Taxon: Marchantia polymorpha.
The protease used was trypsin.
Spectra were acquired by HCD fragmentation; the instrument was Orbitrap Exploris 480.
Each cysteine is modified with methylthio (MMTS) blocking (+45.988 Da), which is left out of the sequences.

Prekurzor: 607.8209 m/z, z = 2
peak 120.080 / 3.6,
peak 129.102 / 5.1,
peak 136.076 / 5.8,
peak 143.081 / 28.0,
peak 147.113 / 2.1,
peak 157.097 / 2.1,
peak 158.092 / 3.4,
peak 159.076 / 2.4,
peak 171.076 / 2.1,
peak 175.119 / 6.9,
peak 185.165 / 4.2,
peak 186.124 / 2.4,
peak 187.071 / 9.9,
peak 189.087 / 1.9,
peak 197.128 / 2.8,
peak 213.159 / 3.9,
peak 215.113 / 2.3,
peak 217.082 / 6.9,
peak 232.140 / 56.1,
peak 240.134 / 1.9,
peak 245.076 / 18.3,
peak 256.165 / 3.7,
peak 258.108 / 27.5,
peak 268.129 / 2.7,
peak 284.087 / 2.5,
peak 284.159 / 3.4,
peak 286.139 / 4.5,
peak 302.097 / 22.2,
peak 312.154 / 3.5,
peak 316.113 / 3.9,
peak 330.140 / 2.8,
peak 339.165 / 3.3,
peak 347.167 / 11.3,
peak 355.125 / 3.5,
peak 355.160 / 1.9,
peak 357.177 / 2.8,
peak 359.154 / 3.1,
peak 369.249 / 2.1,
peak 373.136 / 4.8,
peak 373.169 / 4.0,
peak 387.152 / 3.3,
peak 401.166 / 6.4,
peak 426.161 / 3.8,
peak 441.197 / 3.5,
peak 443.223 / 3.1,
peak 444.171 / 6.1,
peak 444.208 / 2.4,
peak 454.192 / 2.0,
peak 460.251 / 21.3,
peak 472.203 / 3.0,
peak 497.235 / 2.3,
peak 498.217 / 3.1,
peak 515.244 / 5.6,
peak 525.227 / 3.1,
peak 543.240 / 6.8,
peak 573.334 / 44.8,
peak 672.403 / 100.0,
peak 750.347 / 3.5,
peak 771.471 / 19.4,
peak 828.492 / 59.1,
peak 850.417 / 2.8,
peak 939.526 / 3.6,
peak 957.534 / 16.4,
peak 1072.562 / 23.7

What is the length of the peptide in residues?
Number of residues: 12.

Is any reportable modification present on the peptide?
No, none to report.

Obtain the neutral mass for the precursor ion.
1213.627 Da, from (m/z − 1.00728) × 2.

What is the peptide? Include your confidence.
1. AADEGVVIIDGR (99%)

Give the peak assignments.
* 129.102 = internal-GV-CO
* 143.081 = b2
* 157.097 = internal-GV
* 158.092 = y1-NH3
* 159.076 = internal-AD-CO
* 175.119 = y1
* 185.165 = internal-VI-CO
* 187.071 = internal-AD
* 213.159 = internal-VI
* 215.113 = y2-NH3
* 217.082 = internal-DE-CO
* 232.140 = y2
* 245.076 = internal-DE
* 256.165 = internal-GVV
* 258.108 = b3
* 268.129 = internal-EGV-H2O
* 284.087 = internal-DEG-H2O
* 286.139 = internal-EGV
* 302.097 = internal-DEG
* 316.113 = internal-ADE
* 330.140 = y3-NH3
* 347.167 = y3
* 359.154 = a4
* 369.249 = internal-GVVI
* 373.136 = internal-ADEG
* 387.152 = b4
* 401.166 = internal-DEGV
* 426.161 = b5-H2O
* 443.223 = y4-NH3
* 444.171 = b5
* 460.251 = y4
* 515.244 = a6
* 525.227 = b6-H2O
* 543.240 = b6
* 573.334 = y5
* 672.403 = y6
* 771.471 = y7
* 828.492 = y8
* 939.526 = y9-H2O
* 957.534 = y9
* 1072.562 = y10

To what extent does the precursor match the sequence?
The mass error is -2.5 ppm, as the calculated m/z is 607.8224.

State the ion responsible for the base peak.
At m/z 672.403: y6, corresponding to the last 6 residues (VIIDGR), charge 1+.

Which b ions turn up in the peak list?
b2, b3, b4, b5 and b6.